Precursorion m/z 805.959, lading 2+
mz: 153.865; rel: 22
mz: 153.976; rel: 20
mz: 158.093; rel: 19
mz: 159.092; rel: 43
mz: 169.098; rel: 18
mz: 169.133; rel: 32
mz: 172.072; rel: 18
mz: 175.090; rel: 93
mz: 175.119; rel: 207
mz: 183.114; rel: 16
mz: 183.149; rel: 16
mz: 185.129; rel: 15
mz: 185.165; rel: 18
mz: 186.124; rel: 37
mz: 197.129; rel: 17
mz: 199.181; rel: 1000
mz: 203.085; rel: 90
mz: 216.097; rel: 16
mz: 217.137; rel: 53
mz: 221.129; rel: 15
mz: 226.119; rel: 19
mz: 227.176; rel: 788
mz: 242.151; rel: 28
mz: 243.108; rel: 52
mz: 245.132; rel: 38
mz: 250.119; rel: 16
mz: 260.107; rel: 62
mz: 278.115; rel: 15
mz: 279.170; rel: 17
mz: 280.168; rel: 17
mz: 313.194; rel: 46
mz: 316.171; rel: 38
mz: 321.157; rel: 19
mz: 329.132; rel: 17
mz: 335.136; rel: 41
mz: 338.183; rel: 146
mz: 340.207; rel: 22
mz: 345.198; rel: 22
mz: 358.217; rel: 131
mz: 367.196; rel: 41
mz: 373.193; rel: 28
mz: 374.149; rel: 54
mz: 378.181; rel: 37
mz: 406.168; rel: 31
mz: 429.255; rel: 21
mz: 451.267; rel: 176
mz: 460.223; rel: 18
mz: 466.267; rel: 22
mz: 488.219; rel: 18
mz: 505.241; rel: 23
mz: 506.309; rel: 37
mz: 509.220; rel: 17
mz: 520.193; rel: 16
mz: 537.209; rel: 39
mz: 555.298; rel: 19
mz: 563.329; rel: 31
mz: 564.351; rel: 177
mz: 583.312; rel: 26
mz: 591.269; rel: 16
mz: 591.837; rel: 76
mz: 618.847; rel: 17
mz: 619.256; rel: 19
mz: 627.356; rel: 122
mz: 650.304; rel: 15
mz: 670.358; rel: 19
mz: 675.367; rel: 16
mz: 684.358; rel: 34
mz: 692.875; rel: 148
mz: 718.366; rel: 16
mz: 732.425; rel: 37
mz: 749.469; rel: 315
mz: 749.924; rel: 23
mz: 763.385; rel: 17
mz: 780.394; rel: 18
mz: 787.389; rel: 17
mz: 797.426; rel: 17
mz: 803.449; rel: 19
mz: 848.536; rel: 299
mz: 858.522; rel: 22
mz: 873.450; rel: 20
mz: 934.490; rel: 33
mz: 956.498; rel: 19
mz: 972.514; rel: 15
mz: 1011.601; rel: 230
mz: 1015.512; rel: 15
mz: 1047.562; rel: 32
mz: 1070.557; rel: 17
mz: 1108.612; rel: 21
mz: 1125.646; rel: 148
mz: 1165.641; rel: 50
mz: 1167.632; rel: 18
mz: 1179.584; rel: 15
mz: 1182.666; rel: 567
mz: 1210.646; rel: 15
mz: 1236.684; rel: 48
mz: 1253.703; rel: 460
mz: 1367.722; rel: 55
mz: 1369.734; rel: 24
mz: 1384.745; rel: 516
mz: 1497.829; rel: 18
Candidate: LIMAGNYVK(cam)IIYR [tentative, 45%] / LIMAGNYVK(cam)LIYR [tentative, 45%]
Precursor neutral mass: 1609.903 Da
Explained peaks (best match): 175.119 = y1+ +R, 338.183 = y2+ +Y, 451.267 = y3+ +I, 564.351 = y4+ +I, 749.469 = y5+ +K(cam), 848.536 = y6+ +V, 1011.601 = y7+ +Y, 506.309 = y7++, 1125.646 = y8+ +N, 563.329 = y8++, 1182.666 = y9+ +G, 591.837 = y9++, 1253.703 = y10+ +A, 627.356 = y10++, 1384.745 = y11+ +M, 692.875 = y11++, 1497.829 = y12+ +I, 227.176 = b2+ +LI, 358.217 = b3+ +M, 429.255 = b4+ +A, 763.385 = b7+ +GNY, 1047.562 = b9+ +VK(cam), 158.093 = y1-NH3+, 321.157 = y2-NH3+, 1108.612 = y8-NH3+, 1165.641 = y9-NH3+, 1236.684 = y10-NH3+, 618.847 = y10-NH3++, 1367.722 = y11-NH3+, 684.358 = y11-NH3++, 340.207 = b3-H2O+, 199.181 = a2+, 172.072 = int GN, 175.090 = int MA-CO, 203.085 = int MA, 217.137 = int IM-CO, 243.108 = int AGN, 245.132 = int IM, 250.119 = int NY-CO, 260.107 = int MAG, 278.115 = int NY, 316.171 = int IMA, 335.136 = int GNY, 373.193 = int IMAG, 374.149 = int MAGN

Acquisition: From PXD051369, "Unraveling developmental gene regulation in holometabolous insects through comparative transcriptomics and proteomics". Source species: Bombyx mori. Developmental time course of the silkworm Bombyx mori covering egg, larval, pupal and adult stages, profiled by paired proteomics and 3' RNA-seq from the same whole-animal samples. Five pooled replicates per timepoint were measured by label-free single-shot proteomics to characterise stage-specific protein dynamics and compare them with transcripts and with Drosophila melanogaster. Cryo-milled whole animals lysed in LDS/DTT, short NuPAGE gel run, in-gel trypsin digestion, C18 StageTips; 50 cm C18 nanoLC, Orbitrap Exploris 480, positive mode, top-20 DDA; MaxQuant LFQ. Sample conditions: material: whole animal; time: egg, freshly laid (white); stage: egg. Proteins were cut into peptides with trypsin. Mass spectrometer: Orbitrap Exploris 480. Fragmentation method: HCD.